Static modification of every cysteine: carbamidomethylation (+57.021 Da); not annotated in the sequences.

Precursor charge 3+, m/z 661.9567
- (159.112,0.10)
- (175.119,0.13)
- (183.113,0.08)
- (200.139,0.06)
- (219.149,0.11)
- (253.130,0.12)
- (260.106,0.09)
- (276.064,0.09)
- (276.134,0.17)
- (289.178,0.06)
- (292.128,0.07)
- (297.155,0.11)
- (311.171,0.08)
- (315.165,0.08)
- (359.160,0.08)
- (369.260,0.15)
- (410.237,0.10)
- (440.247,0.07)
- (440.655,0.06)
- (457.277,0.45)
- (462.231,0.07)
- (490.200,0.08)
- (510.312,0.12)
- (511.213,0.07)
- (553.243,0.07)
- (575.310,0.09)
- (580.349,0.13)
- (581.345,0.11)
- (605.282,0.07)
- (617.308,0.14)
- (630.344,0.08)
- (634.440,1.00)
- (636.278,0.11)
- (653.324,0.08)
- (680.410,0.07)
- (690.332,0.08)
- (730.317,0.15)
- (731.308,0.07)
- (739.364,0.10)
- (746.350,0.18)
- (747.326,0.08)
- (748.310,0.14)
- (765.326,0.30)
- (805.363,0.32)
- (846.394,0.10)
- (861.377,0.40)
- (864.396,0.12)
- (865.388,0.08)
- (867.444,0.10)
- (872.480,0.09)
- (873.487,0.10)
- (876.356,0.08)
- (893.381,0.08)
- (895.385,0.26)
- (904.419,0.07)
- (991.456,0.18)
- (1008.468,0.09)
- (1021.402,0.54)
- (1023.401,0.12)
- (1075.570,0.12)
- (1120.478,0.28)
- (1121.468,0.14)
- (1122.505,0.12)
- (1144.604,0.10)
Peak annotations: 457.277 = y4 | 617.308 = y5 +C | 746.350 = y6 +E | 861.377 = y7 +D | 1021.402 = y8 +C | 511.213 = y8++ | 1120.478 = y9 +V | 276.134 = b2 +FQ | 636.278 = b5 +MTQ | 765.326 = b6 +E | 864.396 = b7 +V | 440.247 = y4-NH3 | 730.317 = y12-NH3++ | 846.394 = b7-H2O | 311.171 = PNV internal | 490.200 = MTQE internal
Assignment: FQMTQEVVCDECPNVK [very strong, 99%]
Modifications: only the fixed ones | Monoisotopic mass: 1982.8536 Da | Matched intensity: 35% | Bond coverage: 9 of 15 | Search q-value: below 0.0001 | Source protein: DnaJ homolog subfamily B member 11 (DNAJB11, Q9UBS4) | Position in protein: 185-200 | Species: Homo sapiens | Precursor neutral mass: 1982.848 Da

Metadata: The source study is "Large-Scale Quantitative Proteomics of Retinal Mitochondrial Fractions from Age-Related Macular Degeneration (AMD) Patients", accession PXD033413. The specimen is from Homo sapiens. Conditions of this sample: material: retinal pigment epithelium, organelle-enriched fraction; clinical group: early AMD (Minnesota Grading System stage 2). Proteins were subjected to digestion with trypsin. Instrument used: Orbitrap Fusion Lumos.